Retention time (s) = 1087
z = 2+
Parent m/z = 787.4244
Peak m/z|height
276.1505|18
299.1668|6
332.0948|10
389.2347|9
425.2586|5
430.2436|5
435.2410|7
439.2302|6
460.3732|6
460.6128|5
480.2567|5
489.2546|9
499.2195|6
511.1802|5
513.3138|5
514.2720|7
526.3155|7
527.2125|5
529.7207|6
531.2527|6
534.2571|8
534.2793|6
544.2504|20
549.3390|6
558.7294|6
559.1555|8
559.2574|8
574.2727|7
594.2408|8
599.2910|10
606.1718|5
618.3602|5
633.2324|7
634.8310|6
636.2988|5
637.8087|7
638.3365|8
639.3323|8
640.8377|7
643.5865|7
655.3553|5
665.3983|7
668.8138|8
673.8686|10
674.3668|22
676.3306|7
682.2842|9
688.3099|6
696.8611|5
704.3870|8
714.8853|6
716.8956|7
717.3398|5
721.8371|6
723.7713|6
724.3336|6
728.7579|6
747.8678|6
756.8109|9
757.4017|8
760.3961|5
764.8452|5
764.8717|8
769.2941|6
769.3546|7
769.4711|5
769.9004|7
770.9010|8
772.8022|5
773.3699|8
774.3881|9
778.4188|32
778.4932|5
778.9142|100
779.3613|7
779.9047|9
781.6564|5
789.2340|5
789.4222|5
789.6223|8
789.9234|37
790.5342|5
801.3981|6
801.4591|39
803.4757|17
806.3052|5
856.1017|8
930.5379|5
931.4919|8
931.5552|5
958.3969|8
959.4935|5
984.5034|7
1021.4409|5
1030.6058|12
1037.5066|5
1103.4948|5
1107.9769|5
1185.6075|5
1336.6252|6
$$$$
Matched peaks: 778.91 p-NH3^2+; 801.46 y7; 778.42 p-H2O^2+; 544.25 b5; 276.15 y2; 1030.61 y9; 673.87 y12^2+; 389.23 y3; 638.34 y11^2+; 640.84 b12-H2O^2+; 526.32 PTTII internal; 714.89 y13-NH3^2+; 299.17 b3; 655.36 PTTIIE internal; 527.21 b5-NH3; 1185.61 b11
Sequence: QVANMTKPTTIIEK
Est. probability: 0.90
Modifications: none | Elemental formula: C68H120N18O22S | Explained intensity: 33% | Cleavages seen: 6 of 13 | Observed mass: 1572.834 Da | Residues whose order the peaks leave open: Q1-V2, N4-M5, T6-K7, P8-I11, E13-K14

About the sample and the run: Recorded for this sample: organism: Macaca fascicularis; material: sperm. The sample was digested using trypsin. Note that the instrument was timsTOF Pro.